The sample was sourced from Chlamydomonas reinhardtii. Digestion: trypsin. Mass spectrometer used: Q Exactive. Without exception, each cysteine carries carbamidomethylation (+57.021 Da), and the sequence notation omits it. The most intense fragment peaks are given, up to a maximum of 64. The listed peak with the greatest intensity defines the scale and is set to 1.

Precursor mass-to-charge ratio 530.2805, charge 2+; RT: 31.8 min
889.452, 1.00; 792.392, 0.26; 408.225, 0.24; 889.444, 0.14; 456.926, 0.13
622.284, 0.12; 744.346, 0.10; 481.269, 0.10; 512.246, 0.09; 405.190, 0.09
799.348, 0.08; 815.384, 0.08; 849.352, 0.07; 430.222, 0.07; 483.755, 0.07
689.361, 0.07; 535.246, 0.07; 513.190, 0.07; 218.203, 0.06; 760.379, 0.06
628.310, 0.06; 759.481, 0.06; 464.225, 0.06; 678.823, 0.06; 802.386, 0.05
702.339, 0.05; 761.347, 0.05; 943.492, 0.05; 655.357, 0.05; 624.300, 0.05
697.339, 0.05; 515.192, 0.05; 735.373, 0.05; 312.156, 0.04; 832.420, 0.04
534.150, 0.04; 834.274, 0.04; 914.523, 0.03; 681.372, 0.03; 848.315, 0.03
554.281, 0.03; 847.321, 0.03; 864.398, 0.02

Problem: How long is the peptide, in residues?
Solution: The peptide has 11 residues.

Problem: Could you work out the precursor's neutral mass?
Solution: Computed: 1058.546 Da. Method: (m/z − 1.00728) × 2.

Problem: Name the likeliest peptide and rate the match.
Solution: {"AVPGLSAMADK": "99%"}

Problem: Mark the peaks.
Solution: y4 464.225, y5 535.246, y6 622.284, y7 735.373, y8 792.392, y9 889.444

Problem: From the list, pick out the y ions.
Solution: y4, y5, y6, y7, y8 and y9.

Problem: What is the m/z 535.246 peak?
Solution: Identity of m/z 535.246: y5 - the last 5 residues (AMADK), charge 1+.